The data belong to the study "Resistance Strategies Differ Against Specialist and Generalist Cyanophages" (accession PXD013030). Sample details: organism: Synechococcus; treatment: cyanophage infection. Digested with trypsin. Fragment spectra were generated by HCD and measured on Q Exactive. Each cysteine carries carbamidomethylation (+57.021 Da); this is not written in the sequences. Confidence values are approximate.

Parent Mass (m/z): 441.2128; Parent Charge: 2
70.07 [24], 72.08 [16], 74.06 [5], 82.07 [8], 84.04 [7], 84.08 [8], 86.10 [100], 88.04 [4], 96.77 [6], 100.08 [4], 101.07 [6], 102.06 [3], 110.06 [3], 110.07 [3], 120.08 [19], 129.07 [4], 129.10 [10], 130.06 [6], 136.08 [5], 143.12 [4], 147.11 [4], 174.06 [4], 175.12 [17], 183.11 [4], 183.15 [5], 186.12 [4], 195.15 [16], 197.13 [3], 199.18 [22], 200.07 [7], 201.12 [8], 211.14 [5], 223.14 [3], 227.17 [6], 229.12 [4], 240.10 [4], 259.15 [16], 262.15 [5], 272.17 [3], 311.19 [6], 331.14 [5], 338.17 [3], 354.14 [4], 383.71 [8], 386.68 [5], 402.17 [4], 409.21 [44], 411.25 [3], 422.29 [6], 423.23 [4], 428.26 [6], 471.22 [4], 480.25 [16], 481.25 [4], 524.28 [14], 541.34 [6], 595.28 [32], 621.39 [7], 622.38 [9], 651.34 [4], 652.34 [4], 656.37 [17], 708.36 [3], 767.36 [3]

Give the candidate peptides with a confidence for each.
(+42.01)-MLDAFSR
Estimated probability: 0.99

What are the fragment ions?
86.10 L/I immonium; 88.04 D immonium; 120.08 F immonium; 174.06 b1; 175.12 y1; 201.12 internal LD-CO; 229.12 internal LD; 259.15 a2; 262.15 y2; 402.17 b3; 409.21 y3; 480.25 y4; 595.28 y5; 708.36 y6

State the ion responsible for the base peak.
It is L/I immonium at m/z 86.10: the immonium ion of leucine or isoleucine.